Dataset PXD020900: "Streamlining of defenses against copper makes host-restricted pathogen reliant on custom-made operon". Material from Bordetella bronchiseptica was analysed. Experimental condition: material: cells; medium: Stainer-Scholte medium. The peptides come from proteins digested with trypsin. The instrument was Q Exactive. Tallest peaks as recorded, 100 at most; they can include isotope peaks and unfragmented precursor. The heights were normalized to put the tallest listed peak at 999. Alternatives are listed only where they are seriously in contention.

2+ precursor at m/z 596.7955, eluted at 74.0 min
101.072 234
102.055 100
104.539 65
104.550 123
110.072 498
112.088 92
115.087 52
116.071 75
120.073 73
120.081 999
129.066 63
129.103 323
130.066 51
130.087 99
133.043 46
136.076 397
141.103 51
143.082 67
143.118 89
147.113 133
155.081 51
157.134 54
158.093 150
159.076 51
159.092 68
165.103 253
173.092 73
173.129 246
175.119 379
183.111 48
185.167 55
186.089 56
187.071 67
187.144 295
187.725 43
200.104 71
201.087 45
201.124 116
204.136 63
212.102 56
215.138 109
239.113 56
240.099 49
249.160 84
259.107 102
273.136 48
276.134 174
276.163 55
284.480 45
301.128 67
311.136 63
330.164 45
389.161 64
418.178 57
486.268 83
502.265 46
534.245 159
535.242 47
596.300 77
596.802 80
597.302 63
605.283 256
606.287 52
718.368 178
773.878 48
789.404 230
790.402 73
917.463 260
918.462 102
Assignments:
120.081,imm. F
175.119,y1
917.463,y9
605.283,y6
101.072,imm. Q
789.404,y8
718.368,y7
276.134,b2
534.245,y5
158.093,y1-NH3
259.107,b2-NH3
918.462,y9 iso1
112.088,imm. R-NH3
596.802,prec++
790.402,y8 iso1
200.104,internal-AGA
389.161,y3-NH3
597.302,prec++ iso1
606.287,y6 iso1
133.043,imm. C(cam)
ID: FQQALAGAC[Carbamidomethyl]AR
Confidence: high
Molecular formula: C50H81N17O15S; Mass error: -4.5 ppm; Cleavages seen: 6 of 10; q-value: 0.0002; From protein: PAS domain protein (L490_2108, A0ABR4RFW3); Protein positions: 239-249; Taxon: Bordetella bronchiseptica; Measured neutral mass: 1191.576 Da; Order not fixed by the main ion series: F1-Q2, G7-A10